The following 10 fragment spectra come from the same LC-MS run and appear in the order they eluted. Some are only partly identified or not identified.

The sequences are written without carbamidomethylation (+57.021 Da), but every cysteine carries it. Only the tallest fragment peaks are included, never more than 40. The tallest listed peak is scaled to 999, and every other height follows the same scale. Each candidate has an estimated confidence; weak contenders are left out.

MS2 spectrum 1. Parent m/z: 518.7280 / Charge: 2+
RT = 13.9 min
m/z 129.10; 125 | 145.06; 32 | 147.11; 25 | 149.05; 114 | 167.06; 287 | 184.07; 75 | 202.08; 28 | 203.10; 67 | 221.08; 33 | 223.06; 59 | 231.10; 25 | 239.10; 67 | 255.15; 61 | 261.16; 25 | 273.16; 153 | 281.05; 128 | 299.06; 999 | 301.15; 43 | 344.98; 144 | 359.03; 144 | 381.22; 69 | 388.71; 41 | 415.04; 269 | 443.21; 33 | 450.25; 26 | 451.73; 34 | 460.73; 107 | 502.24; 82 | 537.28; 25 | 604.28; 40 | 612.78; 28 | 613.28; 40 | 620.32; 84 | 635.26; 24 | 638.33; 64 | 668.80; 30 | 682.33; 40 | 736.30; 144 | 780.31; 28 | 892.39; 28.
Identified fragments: y1+ +K 147.11, y3+ +PH 381.22, y5+ +SS(+79.97) 635.26, y6+ +T 736.30, y8+ +GV 892.39, b2+ +GS 145.06, b3+ +G 202.08, b4+ +V 301.15, y1-H2O+ 129.10, y4-H3PO4+ 450.25, y5-H3PO4+ 537.28, y6-H3PO4+ 638.33, b3-H2O+ 184.07, a4+ 273.16
Leading candidate: GSGVTSS(+79.97)PHK
Match probability: 90%
Close rivals: GSGVTS(+79.97)SPHK [10%]
The peaks do not settle the modification site.
Modifications: phosphorylation on S7; Monoisotopic mass: 1035.4386 Da; Error: +2.7 ppm; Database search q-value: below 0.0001; Protein match: Microtubule cross-linking factor 1 (MTCL1, Q9Y4B5); Order taken from the database: G1-S2, S6-S7, P8-H9

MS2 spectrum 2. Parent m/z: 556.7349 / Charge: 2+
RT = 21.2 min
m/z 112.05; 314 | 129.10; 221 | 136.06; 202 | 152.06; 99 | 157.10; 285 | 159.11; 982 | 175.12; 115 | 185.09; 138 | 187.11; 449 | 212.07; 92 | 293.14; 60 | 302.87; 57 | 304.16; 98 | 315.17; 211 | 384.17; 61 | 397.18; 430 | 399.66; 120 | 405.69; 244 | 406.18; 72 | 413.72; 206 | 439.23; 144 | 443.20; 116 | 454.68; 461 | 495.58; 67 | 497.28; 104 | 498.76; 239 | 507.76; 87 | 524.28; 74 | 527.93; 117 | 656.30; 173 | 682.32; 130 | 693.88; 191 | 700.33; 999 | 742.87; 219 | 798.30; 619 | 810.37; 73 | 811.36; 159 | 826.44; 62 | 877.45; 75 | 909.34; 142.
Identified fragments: y1+ +R 175.12, y2+ +E 304.16, y6+ 798.30, y6++ 399.66, b2+ +SV 187.11, b3+ +Q 315.17, y6-H3PO4+ 700.33, y7-NH3+ 909.34, y7-H2O++ 454.68, a2+ 159.11
Leading candidate: SVQPTS(+79.97)EER
Match probability: 70%
Close rivals: SVQPT(+79.97)SEER [30%]
The peaks do not settle the modification site.
Protein match: Septin-9 (SEPTIN9, Q9UHD8)

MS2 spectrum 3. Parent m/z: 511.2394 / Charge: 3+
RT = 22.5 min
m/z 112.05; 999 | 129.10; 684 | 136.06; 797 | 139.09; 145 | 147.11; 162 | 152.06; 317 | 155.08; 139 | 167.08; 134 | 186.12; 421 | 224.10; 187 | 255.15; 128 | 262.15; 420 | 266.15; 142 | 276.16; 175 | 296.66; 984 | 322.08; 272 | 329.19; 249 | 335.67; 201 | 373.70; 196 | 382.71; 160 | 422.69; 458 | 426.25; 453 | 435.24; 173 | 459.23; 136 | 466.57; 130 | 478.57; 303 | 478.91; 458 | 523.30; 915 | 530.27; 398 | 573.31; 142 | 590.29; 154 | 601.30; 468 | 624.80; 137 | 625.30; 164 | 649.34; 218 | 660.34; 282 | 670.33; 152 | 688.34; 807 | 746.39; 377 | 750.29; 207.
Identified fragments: y3+ +PGR 329.19, y4+ +P 426.25, y5+ +P 523.30, y5++ 262.15, y8++ +PGS(+79.97) 422.69, b5+ 459.23, b6+ +A 530.27, b7+ +A 601.30, b8+ +S 688.34, y6-H3PO4++ 296.66, y7-H3PO4+ 649.34, y8-H3PO4+ 746.39, y8-H3PO4++ 373.70, b8-H2O+ 670.33, a7+ 573.31, a8+ 660.34, internal-PG 155.08, internal-PGS(+79.97) 322.08
Leading candidate: RGSSAAASPGS(+79.97)PPPGR
Match probability: 99%
Modifications: phosphorylation on S11; Monoisotopic mass: 1530.6940 Da; Error: +1.5 ppm; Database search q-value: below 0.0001; Protein match: Serine/threonine-protein kinase 32C (STK32C, Q86UX6); Order taken from the database: R1-A5, P9-S11, P14-R16

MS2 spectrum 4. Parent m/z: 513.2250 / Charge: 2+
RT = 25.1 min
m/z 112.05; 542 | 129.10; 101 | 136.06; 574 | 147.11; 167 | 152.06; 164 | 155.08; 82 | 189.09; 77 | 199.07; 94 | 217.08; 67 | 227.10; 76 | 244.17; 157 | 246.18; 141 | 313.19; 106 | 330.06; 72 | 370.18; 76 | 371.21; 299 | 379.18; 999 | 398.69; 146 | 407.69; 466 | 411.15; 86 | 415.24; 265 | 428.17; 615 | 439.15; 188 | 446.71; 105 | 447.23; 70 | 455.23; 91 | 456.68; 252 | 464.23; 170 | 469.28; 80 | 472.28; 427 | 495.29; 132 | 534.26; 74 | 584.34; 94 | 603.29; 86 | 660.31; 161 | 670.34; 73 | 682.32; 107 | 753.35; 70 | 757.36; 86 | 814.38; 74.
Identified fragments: y5+ 447.23, y6+ +S 534.26, y9++ +PGS(+79.97) 428.17, y10++ +G 456.68, y7-H3PO4+ 603.29, y8-H3PO4+ 660.31, y9-H3PO4+ 757.36, y9-H3PO4++ 379.18, y10-H3PO4+ 814.38, y10-H3PO4++ 407.69, b9-H3PO4+ 682.32, b10-H3PO4+ 753.35, precursor-H3PO4++ 464.23, internal-GP 155.08
Leading candidate: LGPGS(+79.97)SGGSAR
Match probability: 95%
Modifications: phosphorylation on S5; Monoisotopic mass: 1024.4339 Da; Error: +1.5 ppm; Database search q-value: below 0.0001; Protein match: Transmembrane protein 11, mitochondrial (TMEM11, P17152); Order taken from the database: P3-S5, G7-R11

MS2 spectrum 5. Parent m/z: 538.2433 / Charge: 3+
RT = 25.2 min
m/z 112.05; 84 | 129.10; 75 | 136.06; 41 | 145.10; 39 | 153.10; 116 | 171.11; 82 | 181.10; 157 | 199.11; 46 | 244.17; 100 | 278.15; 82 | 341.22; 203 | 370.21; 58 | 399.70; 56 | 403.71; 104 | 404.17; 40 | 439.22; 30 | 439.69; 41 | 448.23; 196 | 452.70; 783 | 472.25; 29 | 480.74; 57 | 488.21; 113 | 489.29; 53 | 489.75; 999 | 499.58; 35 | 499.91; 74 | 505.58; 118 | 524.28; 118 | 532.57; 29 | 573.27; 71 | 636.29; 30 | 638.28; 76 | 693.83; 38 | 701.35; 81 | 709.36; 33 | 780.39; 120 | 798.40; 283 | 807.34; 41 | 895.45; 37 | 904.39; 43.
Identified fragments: y2+ +PK 244.17, y10++ 573.27, y1-H2O+ 129.10, y10-H3PO4++ 524.28, y13-H3PO4++ 693.83, b4-H3PO4+ 370.21, b12-H3PO4++ 636.29, precursor-H3PO4+++ 505.58, precursor-NH3+++ 532.57
Leading candidate: KGTT(+79.97)PPRSPEAS(+79.97)PK
Match probability: 25%
Close rivals: KGTT(+79.97)PPRS(+79.97)PEASPK [20%]; KGT(+79.97)TPPRSPEAS(+79.97)PK [10%]; KGT(+79.97)TPPRS(+79.97)PEASPK [5%]
The peaks do not settle the modification site.

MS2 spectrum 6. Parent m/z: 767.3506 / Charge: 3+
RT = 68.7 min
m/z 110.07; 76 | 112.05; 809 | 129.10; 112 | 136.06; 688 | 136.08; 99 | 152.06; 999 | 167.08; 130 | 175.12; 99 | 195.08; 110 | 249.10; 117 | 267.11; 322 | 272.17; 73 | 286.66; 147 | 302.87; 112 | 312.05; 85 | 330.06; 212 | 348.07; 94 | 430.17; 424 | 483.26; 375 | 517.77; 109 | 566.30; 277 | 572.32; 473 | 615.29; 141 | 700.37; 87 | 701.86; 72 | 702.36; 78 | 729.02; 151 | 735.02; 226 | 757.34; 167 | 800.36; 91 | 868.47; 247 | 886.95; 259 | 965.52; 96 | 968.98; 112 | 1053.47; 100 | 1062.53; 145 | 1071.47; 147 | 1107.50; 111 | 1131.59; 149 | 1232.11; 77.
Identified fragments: y1+ +R 175.12, y6+ 572.32, y6++ 286.66, y7+ +Q 700.37, y9+ +PA 868.47, y10+ +P 965.52, y10++ 483.26, y12++ +PS(+79.97) 615.29, b2+ +EH 267.11, b3+ +Y 430.17, b7+ 800.36, b10+ +PSS 1071.47, y11-H3PO4++ 517.77, y12-H3PO4+ 1131.59, y12-H3PO4++ 566.30, y15-H3PO4++ 701.86, y19-H3PO4++ 886.95, b2-H2O+ 249.10, b10-H2O+ 1053.47, imm H 110.07, imm Y 136.08, y15-H3PO4++ isotope 702.36
Leading candidate: EHYPVSSPSSPS(+79.97)PPAQPGGVSR
Match probability: 90%
Modifications: phosphorylation on S12; Monoisotopic mass: 2299.0270 Da; Error: +1.3 ppm; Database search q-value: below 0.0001; Protein match: Ankyrin repeat domain-containing protein 17 (ANKRD17, O75179); Order taken from the database: E1-H2, P4-S7, P8-S10, P11-S12, P14-A15, P17-S21

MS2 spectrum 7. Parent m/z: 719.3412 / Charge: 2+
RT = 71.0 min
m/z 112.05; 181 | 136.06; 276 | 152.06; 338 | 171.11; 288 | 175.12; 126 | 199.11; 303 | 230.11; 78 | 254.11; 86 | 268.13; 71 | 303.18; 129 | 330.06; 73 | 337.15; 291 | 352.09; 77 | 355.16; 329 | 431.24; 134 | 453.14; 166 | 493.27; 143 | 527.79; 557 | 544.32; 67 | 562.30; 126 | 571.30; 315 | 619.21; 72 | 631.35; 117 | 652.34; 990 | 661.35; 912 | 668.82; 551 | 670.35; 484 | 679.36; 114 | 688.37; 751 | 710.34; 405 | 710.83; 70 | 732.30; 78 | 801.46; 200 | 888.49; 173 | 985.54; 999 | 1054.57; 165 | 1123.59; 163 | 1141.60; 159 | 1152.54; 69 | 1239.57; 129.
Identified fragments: y1+ +R 175.12, y2+ +Q 303.18, y3+ +Q 431.24, y4+ +L 544.32, y5+ +S 631.35, y6+ +G 688.37, y7+ +L 801.46, y8+ +S 888.49, y9+ +P 985.54, y9++ 493.27, y10+ +S(+79.97) 1152.54, y11+ +S 1239.57, y12++ +P 668.82, b2+ +TP 199.11, b4+ +SS(+79.97) 453.14, y10-H3PO4+ 1054.57, y10-H3PO4++ 527.79, y11-H3PO4+ 1141.60, y11-H3PO4++ 571.30, b3-H2O+ 268.13, b4-H3PO4+ 355.16, b6-H2O+ 619.21, b7-H2O+ 732.30, a2+ 171.11, precursor-H3PO4++ 670.35, precursor-H2O++ 710.34, precursor-NH3++ 710.83, internal-PSS(+79.97) 352.09
Leading candidate: TPSS(+79.97)PSLGSLQQR
Match probability: 99%
Modifications: phosphorylation on S4; Monoisotopic mass: 1436.6661 Da; Error: +1.2 ppm; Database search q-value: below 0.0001; Protein match: CAP-Gly domain-containing linker protein 3 (CLIP3, Q96DZ5); Order taken from the database: none

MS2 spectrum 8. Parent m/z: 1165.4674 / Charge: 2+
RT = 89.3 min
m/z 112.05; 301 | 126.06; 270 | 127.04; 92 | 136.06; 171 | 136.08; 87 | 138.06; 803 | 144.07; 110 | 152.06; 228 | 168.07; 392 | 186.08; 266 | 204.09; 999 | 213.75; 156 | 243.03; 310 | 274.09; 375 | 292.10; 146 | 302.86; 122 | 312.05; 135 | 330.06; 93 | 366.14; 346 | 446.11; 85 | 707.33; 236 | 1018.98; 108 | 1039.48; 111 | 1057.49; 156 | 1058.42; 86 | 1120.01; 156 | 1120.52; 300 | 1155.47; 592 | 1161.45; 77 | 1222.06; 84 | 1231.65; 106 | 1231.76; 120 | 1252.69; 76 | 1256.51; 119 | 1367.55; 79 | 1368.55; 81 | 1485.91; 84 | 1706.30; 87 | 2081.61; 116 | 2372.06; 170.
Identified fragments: y7+ 707.33, y10+ +PSS(+79.97) 1058.42, y11+ +P 1155.47, y12+ +T 1256.51, y11-H3PO4+ 1057.49, y13-NH3+ 1367.55, imm Y 136.08, y13-NH3+ isotope 1368.55
Leading candidate: GSDYSWSYQTPPSS(+79.97)PSSSSSR
Match probability: 50%
Close rivals: GSDYSWSYQTPPS(+79.97)SPSSSSSR [10%]
The peaks do not settle the modification site.

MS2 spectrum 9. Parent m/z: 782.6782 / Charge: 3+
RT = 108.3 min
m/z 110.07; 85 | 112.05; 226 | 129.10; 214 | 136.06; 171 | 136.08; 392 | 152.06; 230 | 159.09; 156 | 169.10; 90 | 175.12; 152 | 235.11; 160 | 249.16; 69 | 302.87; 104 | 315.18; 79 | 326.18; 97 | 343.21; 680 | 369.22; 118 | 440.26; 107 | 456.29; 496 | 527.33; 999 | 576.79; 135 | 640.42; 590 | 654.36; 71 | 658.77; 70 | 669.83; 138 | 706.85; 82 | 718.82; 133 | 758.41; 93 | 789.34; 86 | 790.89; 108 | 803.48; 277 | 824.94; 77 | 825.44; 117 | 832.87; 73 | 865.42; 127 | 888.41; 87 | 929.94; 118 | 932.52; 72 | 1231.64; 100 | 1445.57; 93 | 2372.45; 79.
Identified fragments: y1+ +R 175.12, y3+ +PA 343.21, y4+ +L 456.29, y5+ +A 527.33, y6+ +L 640.42, y7+ +Y 803.48, y8+ +E 932.52, b2+ +WK 315.18, b6+ 789.34, b7+ +V 888.41, y3-NH3+ 326.18, b11-H3PO4++ 658.77, b12-H3PO4+ 1445.57, internal-PA 169.10, imm Y 136.08, imm W 159.09
Leading candidate: WKSEEEVES(+79.97)DDEYLALPAR
Match probability: 98%
Modifications: phosphorylation on S9; Monoisotopic mass: 2345.0101 Da; Error: +1.2 ppm; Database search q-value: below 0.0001; Protein match: Centrosomal protein of 68 kDa (CEP68, Q76N32); Order taken from the database: W1-K2, S3-E6, E8-D11, P17-A18

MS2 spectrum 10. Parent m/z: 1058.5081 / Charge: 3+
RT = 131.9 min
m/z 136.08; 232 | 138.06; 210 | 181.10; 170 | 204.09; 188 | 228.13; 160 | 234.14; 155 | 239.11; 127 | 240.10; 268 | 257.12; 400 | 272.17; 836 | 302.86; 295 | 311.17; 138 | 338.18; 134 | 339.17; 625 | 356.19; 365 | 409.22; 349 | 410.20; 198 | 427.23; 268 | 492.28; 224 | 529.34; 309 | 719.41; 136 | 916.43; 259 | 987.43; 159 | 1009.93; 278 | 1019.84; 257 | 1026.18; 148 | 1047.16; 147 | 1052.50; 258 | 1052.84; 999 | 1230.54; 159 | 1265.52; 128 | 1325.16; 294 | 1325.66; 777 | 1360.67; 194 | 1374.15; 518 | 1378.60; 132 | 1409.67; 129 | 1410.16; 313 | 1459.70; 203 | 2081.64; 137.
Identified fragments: y2+ +PR 272.17, y7+ 987.43, y9+ +YD 1265.52, y10+ +L 1378.60, y23++ 1374.15, y24++ +A 1409.67, b2+ +QQ 257.12, b3+ +V 356.19, b4+ +A 427.23, y23-H3PO4++ 1325.16, y24-H3PO4++ 1360.67, b2-H2O+ 239.11, b2-NH3+ 240.10, b3-H2O+ 338.18, b3-NH3+ 339.17, b4-H2O+ 409.22, b4-NH3+ 410.20, precursor-H2O+++ 1052.50, precursor-NH3+++ 1052.84, internal-QV 228.13, imm Y 136.08, y23-H3PO4++ isotope 1325.66, y24++ isotope 1410.16
Leading candidate: QQVAPTDDETGKELVLALYDYQEKS(+79.97)PR
Match probability: 90%
Modifications: phosphorylation on S25; Monoisotopic mass: 3172.4966 Da; Error: +1.9 ppm; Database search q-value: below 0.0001; Protein match: Spectrin alpha chain, non-erythrocytic 1 (SPTAN1, Q13813); Order taken from the database: P5-A17, Y19-D20, Y21-S25, P26-R27

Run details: Species of origin: Homo sapiens. Recorded for this sample: material: brain tissue, entorhinal cortex; clinical group: Alzheimer's disease (Braak stage III-IV); extract: Fe(III)-IMAC phosphopeptide enrichment. Protease: trypsin. Spectra were acquired by HCD fragmentation; the instrument was Q Exactive HF.